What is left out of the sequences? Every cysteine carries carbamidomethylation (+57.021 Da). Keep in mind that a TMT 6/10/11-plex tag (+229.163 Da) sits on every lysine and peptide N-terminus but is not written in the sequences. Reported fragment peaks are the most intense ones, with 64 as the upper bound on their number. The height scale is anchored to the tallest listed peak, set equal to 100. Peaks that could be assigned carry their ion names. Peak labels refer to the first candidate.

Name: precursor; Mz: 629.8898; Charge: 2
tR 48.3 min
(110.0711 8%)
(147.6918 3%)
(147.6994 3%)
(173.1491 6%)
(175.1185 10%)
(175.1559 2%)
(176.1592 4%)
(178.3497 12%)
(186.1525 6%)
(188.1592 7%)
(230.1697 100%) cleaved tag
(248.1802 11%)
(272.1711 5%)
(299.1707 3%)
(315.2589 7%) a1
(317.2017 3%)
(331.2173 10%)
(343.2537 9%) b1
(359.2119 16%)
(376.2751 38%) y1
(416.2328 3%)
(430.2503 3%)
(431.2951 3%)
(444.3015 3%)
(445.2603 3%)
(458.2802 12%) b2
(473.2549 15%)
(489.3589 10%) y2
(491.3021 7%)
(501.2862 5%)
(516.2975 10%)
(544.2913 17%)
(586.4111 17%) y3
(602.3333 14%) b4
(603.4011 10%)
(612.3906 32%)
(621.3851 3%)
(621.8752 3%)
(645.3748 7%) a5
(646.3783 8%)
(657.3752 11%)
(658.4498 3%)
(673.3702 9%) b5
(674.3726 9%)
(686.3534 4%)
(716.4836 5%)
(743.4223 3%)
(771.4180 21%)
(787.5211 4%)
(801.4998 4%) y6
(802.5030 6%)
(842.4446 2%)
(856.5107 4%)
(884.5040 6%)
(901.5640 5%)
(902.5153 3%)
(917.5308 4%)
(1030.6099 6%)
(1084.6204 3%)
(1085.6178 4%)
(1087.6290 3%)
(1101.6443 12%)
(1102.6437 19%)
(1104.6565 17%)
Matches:
- LDSGAPIK (prob. 99%)
Molecular formula: C51[13C]8H101N11[15N]2O16; Theoretical neutral mass: 1257.7698 Da; Mass error: -3.8 ppm; Matched intensity: 37%; Measured neutral mass: 1257.765 Da

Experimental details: Species in the dataset: Homo sapiens and Mus musculus. The digesting enzyme was trypsin. Peptides were fragmented with HCD and the spectra were recorded on LTQ Orbitrap.